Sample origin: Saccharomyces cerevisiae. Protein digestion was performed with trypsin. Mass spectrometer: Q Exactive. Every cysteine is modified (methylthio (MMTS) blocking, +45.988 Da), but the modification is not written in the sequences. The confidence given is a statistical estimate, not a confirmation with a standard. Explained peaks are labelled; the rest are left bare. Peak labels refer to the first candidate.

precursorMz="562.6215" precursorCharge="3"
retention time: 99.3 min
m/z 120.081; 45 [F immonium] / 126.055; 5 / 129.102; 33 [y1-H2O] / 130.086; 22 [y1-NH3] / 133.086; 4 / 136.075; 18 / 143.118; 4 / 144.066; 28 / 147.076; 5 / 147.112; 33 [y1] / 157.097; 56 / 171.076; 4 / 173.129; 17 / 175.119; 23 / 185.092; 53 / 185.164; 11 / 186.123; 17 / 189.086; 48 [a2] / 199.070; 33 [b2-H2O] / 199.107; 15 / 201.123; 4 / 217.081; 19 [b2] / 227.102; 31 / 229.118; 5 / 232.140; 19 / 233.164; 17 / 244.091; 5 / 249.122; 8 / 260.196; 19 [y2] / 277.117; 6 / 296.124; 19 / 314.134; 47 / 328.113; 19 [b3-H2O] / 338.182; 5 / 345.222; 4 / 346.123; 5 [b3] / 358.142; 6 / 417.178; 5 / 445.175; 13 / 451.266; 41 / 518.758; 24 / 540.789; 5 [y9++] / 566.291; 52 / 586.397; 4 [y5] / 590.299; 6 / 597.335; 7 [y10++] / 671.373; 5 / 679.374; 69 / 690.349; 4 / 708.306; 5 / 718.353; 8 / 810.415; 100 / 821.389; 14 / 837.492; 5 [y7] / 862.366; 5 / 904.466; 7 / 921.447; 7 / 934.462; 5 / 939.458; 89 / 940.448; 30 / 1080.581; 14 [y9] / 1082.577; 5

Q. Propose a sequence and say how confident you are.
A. DTEFIDQNHNVLLK (prob. 99%)

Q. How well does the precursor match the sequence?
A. Error in ppm: +0.4 (calculated m/z 562.6213).

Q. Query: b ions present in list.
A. b2 and b3.

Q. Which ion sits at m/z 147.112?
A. m/z 147.112 represents y1, namely the last residue (K), charge 1+.

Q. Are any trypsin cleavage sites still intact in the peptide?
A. No, none.